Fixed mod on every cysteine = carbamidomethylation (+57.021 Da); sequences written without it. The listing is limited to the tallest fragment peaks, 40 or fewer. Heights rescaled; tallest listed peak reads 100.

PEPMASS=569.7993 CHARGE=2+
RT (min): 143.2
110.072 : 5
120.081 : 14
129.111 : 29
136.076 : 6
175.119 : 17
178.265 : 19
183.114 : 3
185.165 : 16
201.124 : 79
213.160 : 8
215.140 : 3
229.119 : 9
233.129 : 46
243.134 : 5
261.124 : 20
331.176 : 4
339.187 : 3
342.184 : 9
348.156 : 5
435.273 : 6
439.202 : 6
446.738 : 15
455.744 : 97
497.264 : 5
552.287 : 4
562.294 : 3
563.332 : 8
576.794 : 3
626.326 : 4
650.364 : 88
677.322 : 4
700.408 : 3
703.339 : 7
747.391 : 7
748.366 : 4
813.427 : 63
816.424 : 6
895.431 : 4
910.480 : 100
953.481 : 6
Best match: DIPYSQFLR
ID confidence: confident, 99%
Other contenders: none found
Precursor mass error: +1.9 ppm | Explained intensity: 77% | Cleavages seen: 6 of 8 | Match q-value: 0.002
Interpreted peaks: immonium F 120.081, immonium Y 136.076, y1 175.119, a2 201.124, b2 229.119, PY-CO internal 233.129, PY internal 261.124, PYS internal 348.156, y3 435.273, y7-H2O++ 446.738, y7++ 455.744, y4 563.332, y5 650.364, y6 813.427, y7 910.480

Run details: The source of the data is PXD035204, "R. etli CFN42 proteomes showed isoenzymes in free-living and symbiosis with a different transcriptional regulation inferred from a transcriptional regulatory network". This sample is of Rhizobium etli CFN 42 origin. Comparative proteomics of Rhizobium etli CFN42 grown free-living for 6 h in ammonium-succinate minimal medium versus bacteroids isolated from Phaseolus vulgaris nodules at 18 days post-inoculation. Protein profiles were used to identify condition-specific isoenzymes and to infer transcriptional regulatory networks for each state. Sample conditions: strain: CFN42; material: free-living cells; setting: free-living culture; time: 6 h growth; medium: minimal medium with ammonium chloride and succinate. Peptides were generated by digestion with trypsin. For these measurements the instrument was LTQ and fragmentation was done by HCD.